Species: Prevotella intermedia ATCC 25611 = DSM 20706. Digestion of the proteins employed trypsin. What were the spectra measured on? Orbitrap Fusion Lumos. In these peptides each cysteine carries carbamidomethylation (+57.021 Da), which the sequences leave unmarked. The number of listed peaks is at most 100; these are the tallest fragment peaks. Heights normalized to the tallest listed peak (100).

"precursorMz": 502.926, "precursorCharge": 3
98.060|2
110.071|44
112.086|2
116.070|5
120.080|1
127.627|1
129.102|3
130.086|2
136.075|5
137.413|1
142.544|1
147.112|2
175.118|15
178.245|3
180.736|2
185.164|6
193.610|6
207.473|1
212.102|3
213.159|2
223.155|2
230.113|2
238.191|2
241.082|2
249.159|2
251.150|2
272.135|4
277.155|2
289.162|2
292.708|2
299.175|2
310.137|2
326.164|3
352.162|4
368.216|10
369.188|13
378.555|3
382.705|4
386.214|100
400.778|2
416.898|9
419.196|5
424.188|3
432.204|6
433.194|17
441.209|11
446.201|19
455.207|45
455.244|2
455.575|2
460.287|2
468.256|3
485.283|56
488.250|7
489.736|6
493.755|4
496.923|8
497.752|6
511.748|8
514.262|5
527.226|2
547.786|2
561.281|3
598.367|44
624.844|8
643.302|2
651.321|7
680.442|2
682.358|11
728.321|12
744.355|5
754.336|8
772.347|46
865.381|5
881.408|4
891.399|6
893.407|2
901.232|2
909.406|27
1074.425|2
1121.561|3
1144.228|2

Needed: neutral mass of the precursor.
1505.756 Da; that is (m/z − 1.00728) times 3.

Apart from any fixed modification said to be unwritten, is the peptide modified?
Yes, it has acetylation on the N-terminus.

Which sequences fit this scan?
#1 [Acetyl]-TDDRLEHLVPNR | 90%

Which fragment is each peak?
y3 = 386.21, y4 = 485.28, b6 = 772.35, b7(2+) = 455.21, imm(H) = 110.07, y5 = 598.37, b7 = 909.41, b7-H2O(2+) = 446.20, y1 = 175.12, y3-NH3 = 369.19, y11(2+) = 682.36, y6(2+) = 368.22, y10(3+) = 416.90, y10(2+) = 624.84, b6-H2O = 754.34, b8(2+) = 511.75, p-H2O(3+) = 496.92, b7-H2O = 891.40, LV-CO internal = 185.16, y3(2+) = 193.61, DRLE internal = 514.26, a6 = 744.36, a1 = 116.07, a7 = 881.41, y2-NH3 = 272.14, y4-NH3 = 468.26, y9(3+) = 378.56, b9(2+) = 561.28, PN internal = 212.10, b9 = 1121.56, LV internal = 213.16, b5 = 643.30, HL internal = 251.15, y11(3+) 13C = 455.58, y11(3+) = 455.24, HL-CO internal = 223.16, y2 = 289.16, b2-H2O = 241.08, imm(R-NH3) = 112.09